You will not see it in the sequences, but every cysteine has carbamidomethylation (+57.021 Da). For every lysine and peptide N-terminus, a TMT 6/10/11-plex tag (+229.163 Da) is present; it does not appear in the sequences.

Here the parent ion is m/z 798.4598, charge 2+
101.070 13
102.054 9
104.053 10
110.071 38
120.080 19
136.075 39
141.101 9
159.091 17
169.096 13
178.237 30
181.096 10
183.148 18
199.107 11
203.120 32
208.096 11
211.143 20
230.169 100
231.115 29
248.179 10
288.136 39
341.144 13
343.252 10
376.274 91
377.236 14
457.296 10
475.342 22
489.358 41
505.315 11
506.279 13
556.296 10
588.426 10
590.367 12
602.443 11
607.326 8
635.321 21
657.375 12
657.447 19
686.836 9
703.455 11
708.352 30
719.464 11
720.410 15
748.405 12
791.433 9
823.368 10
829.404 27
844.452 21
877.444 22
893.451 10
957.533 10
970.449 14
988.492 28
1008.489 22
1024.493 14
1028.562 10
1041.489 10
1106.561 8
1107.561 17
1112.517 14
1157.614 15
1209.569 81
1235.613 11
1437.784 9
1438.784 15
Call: FEELEMVLK
Chance of being right: 0.99
Also possible: none
Theoretical neutral mass: 1594.9046 Da; Matched intensity: 34%; Bond coverage: 8 of 8; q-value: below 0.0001; Protein's organism: Felis catus; Observed mass: 1594.905 Da; Order taken from the database: none
Assigned peaks:
| m/z | ion |
|---|---|
| 230.17 | whole tag |
| 376.27 | y1 |
| 489.36 | y2 |
| 1008.49 | b6 |
| 877.44 | b5 |
| 635.32 | b3 |
| 120.08 | imm F |
| 1107.56 | b7 |
| 720.41 | a4 |
| 377.24 | b1 |
| 506.28 | b2 |
| 748.41 | b4 |
| 719.46 | y4 |
| 104.05 | imm M |
| 588.43 | y3 |
| 102.05 | imm E |
| 607.33 | a3 |

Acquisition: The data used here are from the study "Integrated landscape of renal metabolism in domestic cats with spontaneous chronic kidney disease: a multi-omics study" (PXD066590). The biological material was derived from Felis catus. Protease used: trypsin. The instrument in this experiment was Orbitrap Fusion Lumos.